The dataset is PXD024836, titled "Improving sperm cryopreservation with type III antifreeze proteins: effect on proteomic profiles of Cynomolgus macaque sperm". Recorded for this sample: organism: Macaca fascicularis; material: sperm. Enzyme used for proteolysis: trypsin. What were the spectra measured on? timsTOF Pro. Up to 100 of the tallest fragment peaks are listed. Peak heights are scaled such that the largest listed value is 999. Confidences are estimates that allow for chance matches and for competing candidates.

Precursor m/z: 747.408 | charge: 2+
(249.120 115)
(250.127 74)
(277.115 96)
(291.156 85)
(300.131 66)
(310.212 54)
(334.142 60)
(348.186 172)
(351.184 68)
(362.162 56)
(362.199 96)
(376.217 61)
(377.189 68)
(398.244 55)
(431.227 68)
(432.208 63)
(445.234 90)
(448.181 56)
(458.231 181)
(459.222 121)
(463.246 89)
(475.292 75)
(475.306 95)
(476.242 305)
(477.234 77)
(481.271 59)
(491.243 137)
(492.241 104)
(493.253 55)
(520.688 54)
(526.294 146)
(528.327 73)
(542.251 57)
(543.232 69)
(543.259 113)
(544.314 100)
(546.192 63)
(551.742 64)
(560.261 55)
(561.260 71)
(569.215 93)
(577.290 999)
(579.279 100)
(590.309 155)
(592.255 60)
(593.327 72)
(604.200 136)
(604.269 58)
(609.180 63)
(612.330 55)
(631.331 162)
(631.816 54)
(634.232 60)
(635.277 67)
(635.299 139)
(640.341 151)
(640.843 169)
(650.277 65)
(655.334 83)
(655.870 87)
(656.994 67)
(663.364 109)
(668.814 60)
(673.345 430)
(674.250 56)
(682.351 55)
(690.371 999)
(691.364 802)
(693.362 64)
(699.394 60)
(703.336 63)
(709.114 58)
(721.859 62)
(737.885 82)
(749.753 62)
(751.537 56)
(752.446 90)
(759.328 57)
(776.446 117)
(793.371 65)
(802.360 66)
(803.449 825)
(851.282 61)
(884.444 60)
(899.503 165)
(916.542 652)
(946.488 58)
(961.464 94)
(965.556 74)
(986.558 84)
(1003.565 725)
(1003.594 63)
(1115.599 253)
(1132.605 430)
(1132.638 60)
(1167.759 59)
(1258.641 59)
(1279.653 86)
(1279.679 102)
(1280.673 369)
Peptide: TLFESLLLTQGGSK
How sure: confident, 99%
Theoretical neutral mass: 1492.8137 Da
Explained intensity: 59%
Bond coverage: 9 of 13
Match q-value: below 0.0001
Precursor neutral mass: 1492.801 Da
Order taken from the database: T1-L2, G11-K14
Identified fragments: 249.120 = internal FE-28 | 277.115 = internal FE | 348.186 = y4 | 362.199 = b3 | 458.231 = y5-18 | 459.222 = y5-17 | 476.242 = y5 | 491.243 = b4 | 560.261 = b5-18 | 577.290 = y6 | 631.331 = y12-18^2 | 631.816 = y12-17^2 | 640.341 = y12^2 | 640.843 = y12^2 isotope | 663.364 = a6 | 673.345 = b6-18 | 690.371 = y7 | 691.364 = b6 | 803.449 = y8 | 899.503 = y9-17 | 916.542 = y9 | 986.558 = y10-17 | 1003.565 = y10 | 1115.599 = y11-17 | 1132.605 = y11 | 1279.679 = y12